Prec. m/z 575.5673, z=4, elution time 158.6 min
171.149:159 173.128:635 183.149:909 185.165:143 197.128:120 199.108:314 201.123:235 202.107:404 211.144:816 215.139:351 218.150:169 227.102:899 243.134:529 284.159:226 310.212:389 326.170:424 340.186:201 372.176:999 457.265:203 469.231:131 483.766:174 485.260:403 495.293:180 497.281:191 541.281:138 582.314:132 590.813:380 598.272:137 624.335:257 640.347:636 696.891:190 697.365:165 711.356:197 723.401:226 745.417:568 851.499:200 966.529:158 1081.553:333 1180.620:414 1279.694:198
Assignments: {"y4": 495.293, "y5 +E": 624.335, "y6 +V": 723.401, "y7 +K": 851.499, "y8 +D": 966.529, "y8^2": 483.766, "y9 +D": 1081.553, "y9^2": 541.281, "y10 +V": 1180.620, "y10^2": 590.813, "y11 +V": 1279.694, "y11^2": 640.347, "y12^2 +L": 696.891, "y13^2 +P": 745.417, "y13^3": 497.281, "b2 +IE": 243.134, "b3 +E": 372.176, "b4 +I": 485.260, "b5 +P": 582.314, "b6 +E": 711.356, "a2": 215.139, "a4": 457.265, "int IP-CO": 183.149, "int VP": 197.128, "int PE-CO": 199.108, "int IP": 211.144, "int PE": 227.102, "int VPL": 310.212, "int PEV": 326.170, "int EIP": 340.186, "int EEIP": 469.231}
Potential peptides:
* IEEIPEVPLVVDDKVEGYKK - near certain, 99%
Modifications: none | Calculated mass: 2298.2359 Da | Precursor mass error: +1.8 ppm | Intensity explained: 83% | Bonds covered: 15 of 19 | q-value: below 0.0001 | Protein's organism: Danio rerio

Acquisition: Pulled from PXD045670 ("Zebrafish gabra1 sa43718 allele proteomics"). The sample is from Danio rerio. Proteomics of whole brain homogenates from zebrafish larvae carrying the gabra1 sa43718 nonsense allele compared with wildtype siblings. Pools of nine brains per genotype with two biological replicates were analysed to find proteins with abnormal expression after loss of gabra1 function. Protease for the digest: trypsin. Acquisition instrument: Q Exactive.